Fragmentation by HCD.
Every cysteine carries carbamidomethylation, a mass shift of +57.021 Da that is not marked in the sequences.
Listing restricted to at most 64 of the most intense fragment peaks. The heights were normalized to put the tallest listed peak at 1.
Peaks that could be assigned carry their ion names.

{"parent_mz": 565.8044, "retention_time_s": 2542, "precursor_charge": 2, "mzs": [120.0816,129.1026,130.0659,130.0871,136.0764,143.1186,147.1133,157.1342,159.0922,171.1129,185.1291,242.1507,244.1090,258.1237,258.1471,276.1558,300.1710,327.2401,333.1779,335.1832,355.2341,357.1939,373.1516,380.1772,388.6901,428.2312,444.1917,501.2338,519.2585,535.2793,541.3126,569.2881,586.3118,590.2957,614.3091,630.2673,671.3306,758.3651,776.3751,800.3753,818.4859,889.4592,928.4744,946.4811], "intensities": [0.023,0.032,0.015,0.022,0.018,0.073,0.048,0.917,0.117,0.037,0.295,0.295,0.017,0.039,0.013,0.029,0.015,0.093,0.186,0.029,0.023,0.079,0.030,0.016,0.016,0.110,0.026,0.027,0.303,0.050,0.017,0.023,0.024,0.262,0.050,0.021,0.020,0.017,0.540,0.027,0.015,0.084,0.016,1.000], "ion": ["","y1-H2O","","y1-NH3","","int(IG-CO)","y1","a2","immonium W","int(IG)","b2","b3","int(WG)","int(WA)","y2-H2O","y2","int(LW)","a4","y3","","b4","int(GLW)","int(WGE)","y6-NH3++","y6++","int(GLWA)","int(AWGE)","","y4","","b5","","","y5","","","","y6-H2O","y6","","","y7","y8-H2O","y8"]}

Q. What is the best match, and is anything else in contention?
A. AIGLWAWGEK (high, 99%)